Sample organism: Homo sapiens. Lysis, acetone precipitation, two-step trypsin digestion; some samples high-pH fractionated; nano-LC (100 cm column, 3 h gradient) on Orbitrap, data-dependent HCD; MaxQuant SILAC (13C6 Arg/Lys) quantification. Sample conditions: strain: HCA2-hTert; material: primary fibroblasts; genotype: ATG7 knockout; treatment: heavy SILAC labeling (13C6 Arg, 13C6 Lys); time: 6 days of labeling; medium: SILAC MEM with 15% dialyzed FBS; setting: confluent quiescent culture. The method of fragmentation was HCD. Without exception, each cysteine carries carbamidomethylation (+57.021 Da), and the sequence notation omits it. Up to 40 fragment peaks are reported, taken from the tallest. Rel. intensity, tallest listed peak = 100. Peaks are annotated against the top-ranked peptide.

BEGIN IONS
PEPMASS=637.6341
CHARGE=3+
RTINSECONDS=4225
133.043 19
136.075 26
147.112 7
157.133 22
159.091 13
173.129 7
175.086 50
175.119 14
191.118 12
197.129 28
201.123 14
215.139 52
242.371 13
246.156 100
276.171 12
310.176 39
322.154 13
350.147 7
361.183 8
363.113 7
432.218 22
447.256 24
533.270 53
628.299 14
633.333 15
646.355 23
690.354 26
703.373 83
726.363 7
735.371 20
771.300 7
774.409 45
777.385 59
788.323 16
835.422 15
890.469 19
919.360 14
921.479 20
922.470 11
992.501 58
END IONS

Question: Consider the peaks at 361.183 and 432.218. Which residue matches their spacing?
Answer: The peaks are 71.035 apart, matching alanine (A) with residue mass 71.037.

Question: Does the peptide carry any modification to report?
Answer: No modification to report.

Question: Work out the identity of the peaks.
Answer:
175.119 → y1 +R
246.156 → y2 +A
361.183 → y3 +D
432.218 → y4 +A
533.270 → y5 +T
646.355 → y6 +L
703.373 → y7 +G
774.409 → y8 +A
921.479 → y9 +F
628.299 → b6
788.323 → b7 +C
919.360 → b8 +M
771.300 → b7-NH3
157.133 → a2
197.129 → int LT-H2O
215.139 → int LT
363.113 → int CMA
133.043 → imm(C(cam))

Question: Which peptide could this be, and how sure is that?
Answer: ALDDNVCMAFAGLTADAR
Estimated probability: 0.99
Close rivals: none

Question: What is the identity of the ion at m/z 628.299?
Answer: m/z: 628.299 | Ion: b6 | Description: the first 6 residues (ALDDNV), charge 1+